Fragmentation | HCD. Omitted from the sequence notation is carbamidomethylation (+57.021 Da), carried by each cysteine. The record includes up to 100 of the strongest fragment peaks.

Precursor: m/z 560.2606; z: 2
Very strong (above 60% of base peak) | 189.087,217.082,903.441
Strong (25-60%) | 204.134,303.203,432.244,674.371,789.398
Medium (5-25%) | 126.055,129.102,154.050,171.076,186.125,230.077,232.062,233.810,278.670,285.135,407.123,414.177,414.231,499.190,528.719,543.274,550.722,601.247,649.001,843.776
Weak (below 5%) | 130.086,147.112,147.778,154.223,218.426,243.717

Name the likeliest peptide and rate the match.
{"SENDLEEVGK": "secure, 99%"}

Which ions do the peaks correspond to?
y(8)+ (903.441); a(2)+ (189.087); b(2)+ (217.082); y(2)+ (204.134); y(3)+ (303.203); y(6)+ (674.371); y(7)+ (789.398); y(4)+ (432.244); y(5)-H2O+ (543.274); y(1)-H2O+ (129.102); y(4)-H2O+ (414.231); int(ND) (230.077); y(2)-H2O+ (186.125); y(1)+ (147.112); y(1)-NH3+ (130.086)